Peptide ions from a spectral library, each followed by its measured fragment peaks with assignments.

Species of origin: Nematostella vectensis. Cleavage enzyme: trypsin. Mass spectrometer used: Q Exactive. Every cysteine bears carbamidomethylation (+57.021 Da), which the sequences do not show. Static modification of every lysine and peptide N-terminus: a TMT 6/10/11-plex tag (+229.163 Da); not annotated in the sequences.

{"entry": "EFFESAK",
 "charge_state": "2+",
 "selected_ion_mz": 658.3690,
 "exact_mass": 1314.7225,
 "peaks": [[100.103, 296], [110.071, 1143], [112.087, 313], [116.070, 265], [120.081, 965, "imm(F)"], [136.075, 2012], [158.092, 544], [158.135, 489], [175.118, 2267], [176.159, 1671], [188.159, 1320], [206.092, 356], [229.165, 327], [230.169, 10000], [248.180, 398], [254.189, 350], [266.189, 374], [273.211, 575], [301.206, 671], [321.154, 580], [331.217, 2069, "a1"], [338.181, 273], [359.211, 4087, "b1"], [373.237, 560], [376.245, 676], [376.278, 2671, "y1"], [385.241, 348], [388.242, 481], [417.268, 352], [447.311, 1229, "y2"], [478.291, 788, "a2"], [495.297, 748], [506.280, 2236, "b2"], [534.350, 2815, "y3"], [536.324, 1246], [539.329, 3357], [602.321, 987], [625.362, 718, "a3"], [649.371, 581, "p-H2O²⁺"], [653.349, 1399, "b3"], [663.396, 1648, "y4"], [697.330, 223], [714.366, 1614], [716.367, 1378], [754.408, 571, "a4"], [782.404, 2236, "b4"], [800.408, 304], [810.467, 1591, "y5"], [841.441, 271, "a5"], [851.435, 750, "b5-H2O"], [869.437, 1378, "b5"], [879.434, 1180], [912.479, 347, "a6"], [940.477, 737, "b6"], [957.541, 2267, "y6"], [958.489, 589], [978.505, 487], [1001.493, 228], [1015.482, 475], [1086.576, 930], [1140.595, 820], [1157.610, 3076], [1158.411, 382], [1158.608, 7183]]}
Reliability: high, 99%

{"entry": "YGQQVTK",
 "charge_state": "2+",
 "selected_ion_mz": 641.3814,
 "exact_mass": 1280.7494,
 "peaks": [[101.071, 178, "imm(Q)"], [110.071, 177], [136.076, 160, "imm(Y)"], [138.054, 312], [140.047, 1738], [150.054, 227], [158.135, 401], [164.046, 263], [168.065, 518], [175.118, 381], [176.159, 1553], [188.159, 925], [229.166, 270], [230.169, 8999, "intact tag"], [248.180, 274], [301.243, 422], [307.104, 312], [313.243, 246], [314.145, 318, "int GQQ"], [330.269, 164], [365.237, 1339, "a1"], [369.209, 162], [376.274, 2617, "y1"], [393.232, 2159, "b1"], [399.272, 159], [450.253, 915, "b2"], [467.280, 215], [475.342, 174], [477.322, 3018, "y2"], [490.317, 274], [547.321, 162], [550.318, 488, "a3"], [554.347, 269], [576.390, 1396, "y3"], [578.312, 1543, "b3"], [592.362, 239], [595.337, 285], [614.442, 450], [619.365, 557], [632.375, 470, "p-H2O²⁺"], [678.375, 771, "a4"], [687.419, 321, "y4-NH3"], [704.447, 1230, "y4"], [706.369, 2262, "b4"], [732.400, 311], [777.441, 719, "a5"], [805.437, 1665, "b5"], [815.478, 212, "y5-NH3"], [832.506, 422, "y5"], [862.465, 240], [889.527, 2499, "y6"], [895.460, 204], [906.483, 1110, "b6"], [924.495, 557], [967.490, 141], [1052.589, 1447], [1059.595, 251], [1080.602, 210], [1088.593, 166], [1106.608, 966], [1123.626, 4246], [1124.623, 10000], [1217.725, 1793], [1264.725, 1526]]}
Reliability: high, 99%